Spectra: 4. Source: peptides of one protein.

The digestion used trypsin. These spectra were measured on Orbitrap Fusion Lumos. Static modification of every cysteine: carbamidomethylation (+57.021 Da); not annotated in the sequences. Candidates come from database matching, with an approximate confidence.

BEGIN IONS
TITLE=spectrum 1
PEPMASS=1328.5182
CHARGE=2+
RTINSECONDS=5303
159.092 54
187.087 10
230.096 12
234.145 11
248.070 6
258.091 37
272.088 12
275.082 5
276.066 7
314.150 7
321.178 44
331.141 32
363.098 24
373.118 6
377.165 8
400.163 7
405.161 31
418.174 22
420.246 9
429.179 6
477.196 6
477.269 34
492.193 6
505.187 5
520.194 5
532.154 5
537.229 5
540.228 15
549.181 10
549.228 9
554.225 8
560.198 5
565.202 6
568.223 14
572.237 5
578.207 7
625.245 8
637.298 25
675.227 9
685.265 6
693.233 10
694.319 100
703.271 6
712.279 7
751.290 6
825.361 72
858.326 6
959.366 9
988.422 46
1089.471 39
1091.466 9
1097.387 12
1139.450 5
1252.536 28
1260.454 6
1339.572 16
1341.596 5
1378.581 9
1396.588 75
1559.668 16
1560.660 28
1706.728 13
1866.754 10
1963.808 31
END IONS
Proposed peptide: SGWSCDPCFYGSYTYMGCGVSSK
Posterior probability: 99%
Peak assignments:
mz,ion
234.145,y2
321.178,y3
420.246,y4
477.269,y5
637.298,y6
694.319,y7
825.361,y8
988.422,y9
1089.471,y10
1252.536,y11
1339.572,y12
1396.588,y13
1559.668,y14
1706.728,y15
1866.754,y16
1963.808,y17
331.141,b3
418.174,b4
578.207,b5
693.233,b6
1097.387,b9
1260.454,b10
1378.581,y13-H2O
400.163,b4-H2O
560.198,b5-H2O
675.227,b6-H2O
230.096,int(PC-CO)
248.070,int(SC)
258.091,int(PC)
275.082,int(GCG)
276.066,int(CD)
363.098,int(SCD)
373.118,int(CDP)
405.161,int(PCF)
549.181,int(WSCD)
568.223,int(PCFY)
625.245,int(PCFYG)
712.279,int(PCFYGS)
159.092,imm W
1560.660,y14 isotope

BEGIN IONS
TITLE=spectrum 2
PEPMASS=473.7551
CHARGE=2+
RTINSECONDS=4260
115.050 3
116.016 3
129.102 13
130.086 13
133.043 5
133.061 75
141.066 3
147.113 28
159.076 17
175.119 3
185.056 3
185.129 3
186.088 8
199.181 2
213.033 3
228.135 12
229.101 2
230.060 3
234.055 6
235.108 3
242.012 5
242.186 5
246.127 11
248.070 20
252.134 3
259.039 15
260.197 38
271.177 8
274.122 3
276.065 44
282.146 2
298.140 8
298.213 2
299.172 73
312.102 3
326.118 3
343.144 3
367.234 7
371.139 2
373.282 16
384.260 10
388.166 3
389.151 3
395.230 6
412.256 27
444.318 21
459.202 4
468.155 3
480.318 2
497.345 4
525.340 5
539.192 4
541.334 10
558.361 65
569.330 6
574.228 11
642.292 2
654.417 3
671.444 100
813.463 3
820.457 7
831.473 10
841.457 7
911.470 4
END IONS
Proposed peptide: DCLNALLK
Posterior probability: 99%
Peak assignments:
mz,ion
147.113,y1
260.197,y2
373.282,y3
444.318,y4
558.361,y5
671.444,y6
831.473,y7
276.065,b2
389.151,b3
574.228,b5
129.102,y1-H2O
130.086,y1-NH3
242.186,y2-H2O
541.334,y5-NH3
654.417,y6-NH3
371.139,b3-H2O
248.070,a2
185.129,int(AL)
186.088,int(NA)
228.135,int(LN)
246.127,int(CL-CO)
274.122,int(CL)
298.213,int(ALL)
299.172,int(LNA)
388.166,int(CLN)
412.256,int(LNAL)
459.202,int(CLNA)
133.043,imm C(cam)

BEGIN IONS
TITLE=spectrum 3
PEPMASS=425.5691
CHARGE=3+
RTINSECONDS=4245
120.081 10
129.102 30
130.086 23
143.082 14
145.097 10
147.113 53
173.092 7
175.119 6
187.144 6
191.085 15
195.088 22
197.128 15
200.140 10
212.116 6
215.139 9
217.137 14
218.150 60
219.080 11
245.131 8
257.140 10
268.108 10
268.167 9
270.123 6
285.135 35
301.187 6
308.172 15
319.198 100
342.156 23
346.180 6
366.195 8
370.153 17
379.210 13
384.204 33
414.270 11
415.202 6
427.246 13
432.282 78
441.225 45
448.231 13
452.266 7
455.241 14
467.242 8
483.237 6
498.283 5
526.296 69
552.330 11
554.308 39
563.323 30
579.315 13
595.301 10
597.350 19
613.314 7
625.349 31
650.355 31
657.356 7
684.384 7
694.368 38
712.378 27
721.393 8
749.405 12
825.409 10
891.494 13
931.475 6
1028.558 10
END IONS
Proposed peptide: VFHGLASMITAK
Posterior probability: 99%
Peak assignments:
mz,ion
147.113,y1
218.150,y2
319.198,y3
432.282,y4
563.323,y5
650.355,y6
721.393,y7
891.494,y9
1028.558,y10
384.204,b3
441.225,b4
554.308,b5
625.349,b6
712.378,b7
129.102,y1-H2O
130.086,y1-NH3
200.140,y2-H2O
301.187,y3-H2O
414.270,y4-H2O
579.315,y11-H2O++
366.195,b3-H2O
694.368,b7-H2O
825.409,b8-H2O
597.350,a6
684.384,a7
145.097,int(TA-CO)
173.092,int(TA)
187.144,int(IT-CO)
191.085,int(SM-CO)
195.088,int(HG)
197.128,int(IT-H2O)
215.139,int(IT)
217.137,int(MI-CO)
219.080,int(SM)
245.131,int(MI)
257.140,int(FH-CO)
285.135,int(FH)
308.172,int(HGL)
342.156,int(FHG)
346.180,int(MIT)
379.210,int(HGLA)
455.241,int(FHGL)
120.081,imm F

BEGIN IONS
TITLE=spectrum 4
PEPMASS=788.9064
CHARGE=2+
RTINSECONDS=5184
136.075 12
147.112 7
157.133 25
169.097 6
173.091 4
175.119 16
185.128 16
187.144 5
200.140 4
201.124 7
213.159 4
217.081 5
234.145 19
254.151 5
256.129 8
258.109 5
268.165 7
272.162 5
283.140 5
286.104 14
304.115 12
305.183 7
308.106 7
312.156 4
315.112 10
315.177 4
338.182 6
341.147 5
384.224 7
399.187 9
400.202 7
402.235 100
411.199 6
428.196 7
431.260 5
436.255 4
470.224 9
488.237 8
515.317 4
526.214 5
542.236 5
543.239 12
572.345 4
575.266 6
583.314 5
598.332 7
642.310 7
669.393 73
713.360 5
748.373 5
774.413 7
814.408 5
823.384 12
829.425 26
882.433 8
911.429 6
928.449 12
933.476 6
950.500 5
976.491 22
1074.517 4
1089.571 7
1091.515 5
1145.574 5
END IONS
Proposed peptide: ALSDTLFCPGLPASK
Posterior probability: 99%
Peak assignments:
mz,ion
147.112,y1
234.145,y2
305.183,y3
402.235,y4
515.317,y5
572.345,y6
669.393,y7
829.425,y8
976.491,y9
1089.571,y10
185.128,b2
272.162,b3
488.237,b5
384.224,y4-H2O
254.151,b3-H2O
470.224,b5-H2O
583.314,b6-H2O
157.133,a2
169.097,int(PA)
201.124,int(LS)
217.081,int(DT)
256.129,int(PAS)
268.165,int(PGL)
286.104,int(SDT-H2O)
304.115,int(SDT)
308.106,int(FC)
315.112,int(CPG)
428.196,int(CPGL)
436.255,int(PGLPA)

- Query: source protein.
  Amine oxidase domain-containing protein (g.27989, A0A1B6H337, Cuerna arida).

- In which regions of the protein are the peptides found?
  DCLNALLK (40-47), VFHGLASMITAK (242-253), ALSDTLFCPGLPASK (346-360), SGWSCDPCFYGSYTYMGCGVSSK (469-491).

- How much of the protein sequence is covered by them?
  10% coverage, from 58 of 562 residues.